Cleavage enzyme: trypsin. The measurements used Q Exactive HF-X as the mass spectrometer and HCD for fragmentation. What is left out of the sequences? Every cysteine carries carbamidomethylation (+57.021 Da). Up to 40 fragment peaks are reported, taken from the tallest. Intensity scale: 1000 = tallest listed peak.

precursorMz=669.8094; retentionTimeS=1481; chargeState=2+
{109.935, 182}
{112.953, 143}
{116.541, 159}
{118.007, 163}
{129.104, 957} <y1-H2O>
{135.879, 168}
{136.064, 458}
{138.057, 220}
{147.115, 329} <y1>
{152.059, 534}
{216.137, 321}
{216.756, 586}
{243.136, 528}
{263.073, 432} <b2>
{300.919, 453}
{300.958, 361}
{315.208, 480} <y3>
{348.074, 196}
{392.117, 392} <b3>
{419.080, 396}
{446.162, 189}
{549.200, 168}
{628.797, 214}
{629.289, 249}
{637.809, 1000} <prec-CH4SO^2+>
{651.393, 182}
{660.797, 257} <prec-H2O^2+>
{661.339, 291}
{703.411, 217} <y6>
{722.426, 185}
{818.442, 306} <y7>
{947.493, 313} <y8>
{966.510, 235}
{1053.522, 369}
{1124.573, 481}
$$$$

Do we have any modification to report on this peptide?
Yes, the peptide bears oxidation on M1 and oxidation on M7.

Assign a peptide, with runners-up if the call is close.
M(+15.99)DEEDLM(+15.99)KPAK, 99%

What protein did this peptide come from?
Magnesium-transporting ATPase, P-type 1 (mgtA, A0A5F0MDN8, Carnobacterium divergens), residues 719 to 729.

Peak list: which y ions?
y1, y3, y6, y7 and y8.